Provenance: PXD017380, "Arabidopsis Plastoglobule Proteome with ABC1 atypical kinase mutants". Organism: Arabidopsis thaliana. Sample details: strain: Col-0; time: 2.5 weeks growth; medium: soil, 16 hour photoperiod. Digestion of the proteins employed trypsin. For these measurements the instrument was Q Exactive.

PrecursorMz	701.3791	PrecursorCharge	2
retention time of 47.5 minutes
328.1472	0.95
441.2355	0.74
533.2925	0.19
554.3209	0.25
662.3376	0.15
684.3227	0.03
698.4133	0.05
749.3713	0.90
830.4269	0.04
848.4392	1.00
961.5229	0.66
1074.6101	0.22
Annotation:
mz,ion
328.1472,b3
441.2355,b4
533.2925,y5
554.3209,b5
662.3376,y6
749.3713,y7
830.4269,y8-H2O
848.4392,y8
961.5229,y9
1074.6101,y10
Candidate: [+27.9949]-GLELLVSEGESIK
Probability correct: 90%
Other candidates: none found
Chemical formula: C61H104N14O23
Calculated monoisotopic mass: 1400.7399 Da
Mass error: +2.7 ppm
Order not shown by the fragments: G1-E3, G9-K13